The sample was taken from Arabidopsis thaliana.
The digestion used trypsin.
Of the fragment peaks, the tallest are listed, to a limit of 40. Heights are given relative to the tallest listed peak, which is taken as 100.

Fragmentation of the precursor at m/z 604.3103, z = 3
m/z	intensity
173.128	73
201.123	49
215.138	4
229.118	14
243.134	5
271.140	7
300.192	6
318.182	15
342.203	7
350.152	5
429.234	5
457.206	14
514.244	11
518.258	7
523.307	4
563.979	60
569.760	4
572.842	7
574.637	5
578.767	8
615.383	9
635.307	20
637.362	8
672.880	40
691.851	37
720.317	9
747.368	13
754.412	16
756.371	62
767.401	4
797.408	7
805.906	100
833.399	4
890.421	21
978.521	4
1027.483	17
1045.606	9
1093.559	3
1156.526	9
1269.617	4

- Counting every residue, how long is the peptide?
  Number of residues: 16.

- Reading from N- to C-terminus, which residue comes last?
  The residue is lysine (K).

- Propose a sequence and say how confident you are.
  SLVEIIEHGLSDENQK (confidence 99%)

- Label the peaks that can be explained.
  {"a2": 173.128, "b2": 201.123, "int(EI-CO)": 215.138, "int(VE)": 229.118, "int(EI)": 243.134, "b3": 300.192, "int(LVE)": 342.203, "b4": 429.234, "y9^2": 514.244, "y4": 518.258, "y10-H2O^2": 569.760, "y10^2": 578.767, "y11^2": 635.307, "y12^2": 691.851, "y6": 720.317, "y13-H2O^2": 747.368, "y13^2": 756.371, "y14^2": 805.906, "y7": 833.399, "y8": 890.421, "b9": 978.521, "y9": 1027.483, "y10": 1156.526, "y11": 1269.617}

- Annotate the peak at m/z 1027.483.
  Ion y9 is the peak at m/z 1027.483: the last 9 residues (HGLSDENQK), charge 1+.

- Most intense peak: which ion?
  The ion at m/z 805.906 is y14^2, corresponding to the last 14 residues (VEIIEHGLSDENQK), charge 2+.